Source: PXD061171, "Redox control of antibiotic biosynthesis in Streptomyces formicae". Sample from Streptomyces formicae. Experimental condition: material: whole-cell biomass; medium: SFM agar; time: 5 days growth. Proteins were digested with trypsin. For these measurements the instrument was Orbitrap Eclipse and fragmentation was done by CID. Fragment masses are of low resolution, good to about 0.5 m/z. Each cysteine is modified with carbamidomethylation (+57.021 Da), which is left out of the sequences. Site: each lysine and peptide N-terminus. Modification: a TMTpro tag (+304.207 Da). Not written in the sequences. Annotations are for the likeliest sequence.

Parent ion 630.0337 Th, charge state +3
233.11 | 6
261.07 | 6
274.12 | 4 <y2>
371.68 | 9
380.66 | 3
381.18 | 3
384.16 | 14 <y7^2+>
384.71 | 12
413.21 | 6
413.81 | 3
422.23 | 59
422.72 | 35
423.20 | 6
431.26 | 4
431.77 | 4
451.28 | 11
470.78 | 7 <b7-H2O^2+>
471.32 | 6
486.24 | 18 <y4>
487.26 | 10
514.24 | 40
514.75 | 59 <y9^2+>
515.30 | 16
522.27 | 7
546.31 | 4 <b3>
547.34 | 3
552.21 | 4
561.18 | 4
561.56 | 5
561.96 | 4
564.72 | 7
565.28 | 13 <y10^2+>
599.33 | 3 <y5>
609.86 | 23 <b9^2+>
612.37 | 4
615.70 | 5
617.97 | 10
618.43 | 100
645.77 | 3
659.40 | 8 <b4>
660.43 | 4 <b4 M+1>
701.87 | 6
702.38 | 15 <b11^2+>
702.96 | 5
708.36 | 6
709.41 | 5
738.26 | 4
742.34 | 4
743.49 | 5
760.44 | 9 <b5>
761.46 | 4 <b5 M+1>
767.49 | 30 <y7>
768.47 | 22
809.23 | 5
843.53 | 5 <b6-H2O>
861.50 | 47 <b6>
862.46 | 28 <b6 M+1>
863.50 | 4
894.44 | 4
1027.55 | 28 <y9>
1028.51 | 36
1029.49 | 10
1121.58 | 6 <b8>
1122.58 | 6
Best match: ALGLTTPYPALPDVR (confidence 0.99)
PTMs: only the fixed ones
Elemental formula: C81[13C]7H143N19[15N]2O24
Matched intensity: 39%
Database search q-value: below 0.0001
Source protein: Short-chain dehydrogenase/reductase SDR (KY5_0701, A0A291Q1X7)
Protein positions: 189-203
Neutral mass: 1887.079 Da